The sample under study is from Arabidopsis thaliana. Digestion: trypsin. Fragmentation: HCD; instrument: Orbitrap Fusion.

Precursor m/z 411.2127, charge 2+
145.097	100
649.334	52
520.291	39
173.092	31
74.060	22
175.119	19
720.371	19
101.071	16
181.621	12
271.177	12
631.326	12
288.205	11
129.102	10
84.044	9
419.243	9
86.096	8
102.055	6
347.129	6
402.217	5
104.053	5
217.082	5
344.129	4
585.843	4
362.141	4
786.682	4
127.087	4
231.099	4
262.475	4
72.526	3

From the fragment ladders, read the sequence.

Given a precursor m/z of 411.2127 and a charge of 2+, the neutral mass equals 820.411 Da.

y series | from C-terminus | start H2O + H+ (19.018):
y1 175.119: +156.101 = R
y2 288.205: +113.086 = L/I
y3 419.243: +131.038 = M
y4 520.291: +101.048 = T
y5 649.334: +129.043 = E
y6 720.371: +71.037 = A
Whole peptide (MH+) minus the last y ion: 101.05 = T

Peptide match TAETMLR; calc. mass 820.411 Da. Note that the steps do not separate L from I.

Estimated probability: 0.99
Peak annotations:
  175.119 y(1)
  288.205 y(2)
  419.243 y(3)
  520.291 y(4)
  649.334 y(5)
  720.371 y(6)
  173.092 b(2)
  271.177 y(2)-NH3
  402.217 y(3)-NH3
  631.326 y(5)-H2O
  74.060 a(1)
  145.097 a(2)
  231.099 internal-ET
  344.129 internal-ETM-H2O
  362.141 internal-ETM
  84.044 imm. E-H2O
  86.096 imm. L/I
  102.055 imm. E
  104.053 imm. M